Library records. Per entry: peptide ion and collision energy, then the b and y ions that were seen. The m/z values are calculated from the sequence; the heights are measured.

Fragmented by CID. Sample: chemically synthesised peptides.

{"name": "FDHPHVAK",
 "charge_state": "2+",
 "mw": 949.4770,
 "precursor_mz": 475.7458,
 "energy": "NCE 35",
 "msms": [[147.113,3.0,"y1+"],[218.150,7.5,"y2+"],[263.103,6.0,"b2+"],[317.218,6.0,"y3+"],[344.698,100.0,"y6++"],[400.162,41.8,"b3+"],[402.212,16.4,"y7++"],[402.693,3.0,"b7++"],[454.277,7.5,"y4+"],[551.330,70.2,"y5+"],[634.273,7.5,"b5+"],[688.389,11.9,"y6+"],[733.342,10.4,"b6+"],[804.379,17.9,"b7+"]]}

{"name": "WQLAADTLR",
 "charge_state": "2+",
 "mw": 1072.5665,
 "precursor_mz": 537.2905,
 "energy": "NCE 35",
 "msms": [[175.119,3.0,"y1+"],[288.203,2.0,"y2+"],[315.145,40.0,"b2+"],[389.251,7.0,"y3+"],[428.229,17.0,"b3+"],[444.251,2.0,"y8++"],[499.266,6.0,"b4+"],[504.278,7.0,"y4+"],[570.303,3.0,"b5+"],[575.315,15.0,"y5+"],[646.352,37.0,"y6+"],[685.330,3.0,"b6+"],[759.436,100.0,"y7+"],[887.495,3.0,"y8+"],[899.462,2.0,"b8+"]]}

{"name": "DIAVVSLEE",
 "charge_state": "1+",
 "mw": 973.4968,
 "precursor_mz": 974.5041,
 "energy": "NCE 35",
 "msms": [[300.155,3.0,"b3+"],[399.224,12.0,"b4+"],[477.219,4.0,"y4+"],[498.292,19.0,"b5+"],[576.288,13.0,"y5+"],[585.324,18.0,"b6+"],[675.356,10.0,"y6+"],[698.408,36.0,"b7+"],[746.393,12.0,"y7+"],[827.451,100.0,"b8+"],[859.477,27.0,"y8+"]]}

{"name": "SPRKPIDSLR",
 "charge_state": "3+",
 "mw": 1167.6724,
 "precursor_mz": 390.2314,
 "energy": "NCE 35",
 "msms": [[175.119,11.0,"y1+"],[185.092,4.0,"b2+"],[235.148,3.0,"b4++"],[283.674,12.0,"b5++"],[288.203,7.0,"y2+"],[340.216,41.0,"b6++"],[341.193,13.0,"b3+"],[350.703,22.0,"y6++"],[375.235,52.0,"y3+"],[397.730,9.0,"b7++"],[414.751,5.0,"y7++"],[441.246,3.0,"b8++"],[469.288,33.0,"b4+"],[490.262,100.0,"y4+"],[492.801,10.0,"y8++"],[497.788,13.0,"b9++"],[541.327,14.0,"y9++"],[566.341,3.0,"b5+"],[603.346,14.0,"y5+"],[679.425,1.0,"b6+"],[700.399,5.0,"y6+"]]}

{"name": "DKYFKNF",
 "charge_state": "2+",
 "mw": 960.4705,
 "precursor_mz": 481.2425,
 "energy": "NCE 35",
 "msms": [[166.086,6.0,"y1+"],[244.129,19.0,"b2+"],[277.634,1.0,"b4++"],[280.129,12.0,"y2+"],[341.682,4.0,"b5++"],[359.682,5.0,"y5++"],[398.703,20.0,"b6++"],[407.193,35.0,"b3+"],[408.224,26.0,"y3+"],[423.729,58.0,"y6++"],[554.261,18.0,"b4+"],[555.293,51.0,"y4+"],[682.356,29.0,"b5+"],[718.356,100.0,"y5+"],[796.399,4.0,"b6+"]]}

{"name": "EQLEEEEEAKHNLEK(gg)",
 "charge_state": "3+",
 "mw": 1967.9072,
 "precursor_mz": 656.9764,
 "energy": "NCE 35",
 "msms": [[258.108,2.0,"b2+"],[261.156,14.0,"y1+"],[371.193,1.0,"b3+"],[390.198,2.0,"y2+"],[477.262,4.0,"y7++"],[503.282,1.0,"y3+"],[541.783,4.0,"y8++"],[606.304,9.0,"y9++"],[608.272,5.0,"b10++"],[617.325,2.0,"y4+"],[670.826,30.0,"y10++"],[733.823,1.0,"b12++"],[735.347,100.0,"y11++"],[799.868,66.0,"y12++"],[854.887,8.0,"b14++"],[856.410,73.0,"y13++"]]}

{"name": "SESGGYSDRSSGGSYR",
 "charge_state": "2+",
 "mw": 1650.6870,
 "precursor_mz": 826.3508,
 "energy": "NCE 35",
 "msms": [[338.182,1.0,"y2+"],[425.214,2.0,"y3+"],[435.215,40.0,"y8++"],[482.236,3.0,"y4+"],[536.244,1.0,"y10++"],[539.257,4.0,"y5+"],[617.776,4.0,"y11++"],[626.289,5.0,"y6+"],[646.287,2.0,"y12++"],[657.763,1.0,"b14++"],[674.797,4.0,"y13++"],[713.321,19.0,"y7+"],[718.313,100.0,"y14++"],[782.835,2.0,"y15++"],[783.279,8.0,"b8+"],[869.422,11.0,"y8+"],[939.380,4.0,"b9+"],[1026.412,1.0,"b10+"],[1113.444,2.0,"b11+"],[1170.466,3.0,"b12+"],[1227.487,2.0,"b13+"],[1314.519,4.0,"b14+"],[1477.583,9.0,"b15+"]]}